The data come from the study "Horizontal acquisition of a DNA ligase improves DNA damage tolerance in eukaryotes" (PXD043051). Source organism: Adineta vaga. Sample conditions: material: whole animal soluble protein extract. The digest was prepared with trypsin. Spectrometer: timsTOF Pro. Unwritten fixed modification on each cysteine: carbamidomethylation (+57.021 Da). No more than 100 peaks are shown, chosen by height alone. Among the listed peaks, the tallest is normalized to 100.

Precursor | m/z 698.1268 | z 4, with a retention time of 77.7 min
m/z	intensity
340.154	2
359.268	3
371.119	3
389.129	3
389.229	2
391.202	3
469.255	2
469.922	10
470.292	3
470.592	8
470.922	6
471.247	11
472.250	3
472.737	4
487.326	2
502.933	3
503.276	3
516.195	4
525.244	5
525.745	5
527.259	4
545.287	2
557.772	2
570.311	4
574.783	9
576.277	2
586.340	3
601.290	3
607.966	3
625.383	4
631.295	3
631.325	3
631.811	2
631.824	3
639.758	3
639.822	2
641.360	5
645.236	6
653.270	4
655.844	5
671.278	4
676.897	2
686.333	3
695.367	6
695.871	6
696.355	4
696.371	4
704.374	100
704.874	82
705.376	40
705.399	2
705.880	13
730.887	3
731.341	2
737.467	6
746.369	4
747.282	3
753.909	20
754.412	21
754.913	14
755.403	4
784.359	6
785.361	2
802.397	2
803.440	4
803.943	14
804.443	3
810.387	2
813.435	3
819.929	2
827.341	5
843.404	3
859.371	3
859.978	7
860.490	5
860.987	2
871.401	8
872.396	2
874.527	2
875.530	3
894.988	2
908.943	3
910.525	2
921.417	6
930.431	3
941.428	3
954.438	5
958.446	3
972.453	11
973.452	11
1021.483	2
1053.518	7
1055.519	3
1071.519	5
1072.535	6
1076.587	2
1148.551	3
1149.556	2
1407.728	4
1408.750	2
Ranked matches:
* LLDEIGDDTVIVVPGTYDHIHQVLK | 0.99
Mods: none
Molecular formula: C126H201N31O40
Cleavages seen: 13 of 24
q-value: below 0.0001
Residues whose order the peaks leave open: L1-E4, I5-G6, G15-D18, I20-H21, V23-K25
Peaks accounted for: y_3 = 359.268, GDDT internal = 389.129, y_12+++ = 469.922, y_4-NH3 = 470.292, b_4 = 471.247, b_4 isotope = 472.250, y_4 = 487.326, y_13+++ = 502.933, b_6 = 641.360, y_11++ = 655.844, PGTYDH internal = 671.278, y_12-H2O++ = 695.367, y_12-H2O++ isotope = 695.871, y_12-H2O++ 2nd isotope = 696.371, y_12++ = 704.374, y_12++ isotope = 704.874, y_12++ 2nd isotope = 705.376, y_12++ 3rd isotope = 705.880, y_6 = 737.467, y_13++ = 753.909, y_13++ isotope = 754.412, y_13++ 2nd isotope = 754.913, y_14++ = 803.440, a_8 = 843.404, y_15++ = 859.978, b_8 = 871.401, y_7 = 874.527, b_9-H2O = 954.438, b_9 = 972.453, b_9 isotope = 973.452, b_10-H2O = 1053.518, b_10 = 1071.519, y_12 = 1407.728